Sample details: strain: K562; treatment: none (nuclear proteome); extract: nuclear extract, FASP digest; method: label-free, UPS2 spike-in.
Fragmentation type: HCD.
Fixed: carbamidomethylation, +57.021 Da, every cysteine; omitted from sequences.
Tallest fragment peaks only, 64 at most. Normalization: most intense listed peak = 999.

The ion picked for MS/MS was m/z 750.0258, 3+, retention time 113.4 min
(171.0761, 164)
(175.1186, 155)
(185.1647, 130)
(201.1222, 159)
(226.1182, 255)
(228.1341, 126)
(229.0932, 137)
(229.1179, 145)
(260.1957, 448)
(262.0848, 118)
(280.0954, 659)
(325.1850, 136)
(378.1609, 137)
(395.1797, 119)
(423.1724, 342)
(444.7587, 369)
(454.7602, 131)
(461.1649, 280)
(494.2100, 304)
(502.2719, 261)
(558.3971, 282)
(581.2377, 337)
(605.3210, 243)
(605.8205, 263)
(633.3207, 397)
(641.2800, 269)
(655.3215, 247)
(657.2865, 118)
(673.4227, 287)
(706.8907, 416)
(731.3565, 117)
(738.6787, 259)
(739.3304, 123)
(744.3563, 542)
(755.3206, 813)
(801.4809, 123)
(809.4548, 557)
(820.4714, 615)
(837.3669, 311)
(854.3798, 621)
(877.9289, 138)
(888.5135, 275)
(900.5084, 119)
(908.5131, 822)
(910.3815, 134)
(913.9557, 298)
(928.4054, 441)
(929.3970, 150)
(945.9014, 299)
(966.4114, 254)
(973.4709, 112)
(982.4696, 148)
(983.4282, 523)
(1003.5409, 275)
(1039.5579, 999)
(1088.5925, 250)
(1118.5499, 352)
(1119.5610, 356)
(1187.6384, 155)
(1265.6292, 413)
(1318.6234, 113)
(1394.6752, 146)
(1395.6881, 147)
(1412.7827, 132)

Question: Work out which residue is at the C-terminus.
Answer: Residue: lysine (K).

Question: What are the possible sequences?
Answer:
  NNGHAFNVEFDDSQDKAVLK | 0.99

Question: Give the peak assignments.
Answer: 260.1957 y2, 558.3971 y5, 673.4227 y6, 801.4809 y7, 888.5135 y8, 444.7587 y8^2, 1003.5409 y9, 502.2719 y9^2, 1265.6292 y11, 633.3207 y11^2, 1394.6752 y12, 877.9289 y15^2, 229.0932 b2, 423.1724 b4, 494.2100 b5, 641.2800 b6, 755.3206 b7, 378.1609 b7^2, 854.3798 b8, 983.4282 b9, 973.4709 y17-NH3^2, 837.3669 b8-NH3, 966.4114 b9-NH3, 395.1797 a4, 744.3563 parent-NH3^3, 201.1222 int VE-CO, 229.1179 int VE, 1395.6881 y12 13C